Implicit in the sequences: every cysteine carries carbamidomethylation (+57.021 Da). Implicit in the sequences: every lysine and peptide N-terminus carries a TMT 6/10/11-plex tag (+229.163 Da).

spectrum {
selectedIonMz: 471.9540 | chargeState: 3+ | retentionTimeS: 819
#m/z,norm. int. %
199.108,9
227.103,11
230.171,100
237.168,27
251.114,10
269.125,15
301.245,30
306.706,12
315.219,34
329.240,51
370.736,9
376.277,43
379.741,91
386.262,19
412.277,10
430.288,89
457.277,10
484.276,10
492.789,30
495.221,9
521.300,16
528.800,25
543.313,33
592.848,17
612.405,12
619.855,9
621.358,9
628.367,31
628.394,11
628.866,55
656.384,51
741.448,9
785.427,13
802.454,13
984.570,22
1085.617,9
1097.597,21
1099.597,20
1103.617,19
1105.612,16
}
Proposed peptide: VTPEERPK, probability 0.99
Mods: only the fixed ones; Formula: C57[13C]8H110N14[15N]2O18; Precursor error: +0.6 ppm; Share of listed intensity explained: 69%; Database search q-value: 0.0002; Protein match: Glucose-6-phosphate 1-dehydrogenase (G6pdx, P05370); Species: Rattus norvegicus; Observed mass: 1412.840 Da; Stretches of unproven order: P3-E4
Fragment matches:
m/z 376.277: y1
m/z 237.168: y2 2+
m/z 315.219: y3 2+
m/z 379.741: y4 2+
m/z 984.570: y6
m/z 492.789: y6 2+
m/z 1085.617: y7
m/z 543.313: y7 2+
m/z 329.240: b1
m/z 430.288: b2
m/z 656.384: b4
m/z 785.427: b5
m/z 612.405: y3-NH3
m/z 306.706: y3-NH3 2+
m/z 741.448: y4-NH3
m/z 370.736: y4-H2O 2+
m/z 484.276: y6-NH3 2+
m/z 412.277: b2-H2O
m/z 301.245: a1
m/z 199.108: internal TP
m/z 227.103: internal PE
m/z 230.171: intact tag

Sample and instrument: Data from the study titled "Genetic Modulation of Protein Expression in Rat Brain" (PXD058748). The sample was obtained from Rattus norvegicus. Conditions of this sample: material: whole brain. enzyme=trypsin. Fragmentation was carried out by HCD, with Orbitrap Fusion as the instrument.